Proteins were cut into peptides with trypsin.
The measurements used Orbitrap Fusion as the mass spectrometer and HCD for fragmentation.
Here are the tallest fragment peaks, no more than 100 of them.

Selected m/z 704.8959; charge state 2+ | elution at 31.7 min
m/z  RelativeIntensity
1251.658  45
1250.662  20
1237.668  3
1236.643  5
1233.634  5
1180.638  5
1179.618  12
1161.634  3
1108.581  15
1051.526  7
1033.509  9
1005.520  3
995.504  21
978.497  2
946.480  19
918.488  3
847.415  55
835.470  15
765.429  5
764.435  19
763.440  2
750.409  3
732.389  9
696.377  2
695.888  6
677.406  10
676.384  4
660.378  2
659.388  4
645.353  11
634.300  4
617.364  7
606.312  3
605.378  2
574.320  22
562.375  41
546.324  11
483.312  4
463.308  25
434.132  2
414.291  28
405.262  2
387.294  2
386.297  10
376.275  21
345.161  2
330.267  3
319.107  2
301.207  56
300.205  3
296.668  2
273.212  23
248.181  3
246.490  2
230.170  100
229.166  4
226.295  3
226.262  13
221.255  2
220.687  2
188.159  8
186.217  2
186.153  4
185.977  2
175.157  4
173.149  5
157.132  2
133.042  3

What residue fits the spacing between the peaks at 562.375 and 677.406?
A difference of 115.031 is observed; it matches aspartate (D), residue mass 115.027.

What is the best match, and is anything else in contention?
[TMT6plex]-ALC[Carbamidomethyl]ASDVSK[TMT6plex] - near certain, 99%

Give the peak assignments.
376.275 → y1
463.308 → y2
562.375 → y3
677.406 → y4
764.435 → y5
835.470 → y6
995.504 → y7
1108.581 → y8
301.207 → b1
414.291 → b2
574.320 → b3
645.353 → b4
732.389 → b5
847.415 → b6
946.480 → b7
1033.509 → b8
659.388 → y4-H2O
660.378 → y4-NH3
273.212 → a1
386.297 → a2
546.324 → a3
617.364 → a4
918.488 → a7
1005.520 → a8
695.888 → parent-H2O^2
696.377 → parent-NH3^2
319.107 → internal C[Carbamidomethyl]AS
345.161 → internal LC[Carbamidomethyl]A
434.132 → internal C[Carbamidomethyl]ASD
133.042 → Imm-C(cam)
230.170 → tag ion

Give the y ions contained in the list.
y1, y2, y3, y4, y5, y6, y7 and y8.

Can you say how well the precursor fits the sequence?
By calculation the m/z is 704.8971, which means an error of -1.8 ppm.

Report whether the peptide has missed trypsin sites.
There are none.

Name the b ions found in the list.
b1, b2, b3, b4, b5, b6, b7 and b8.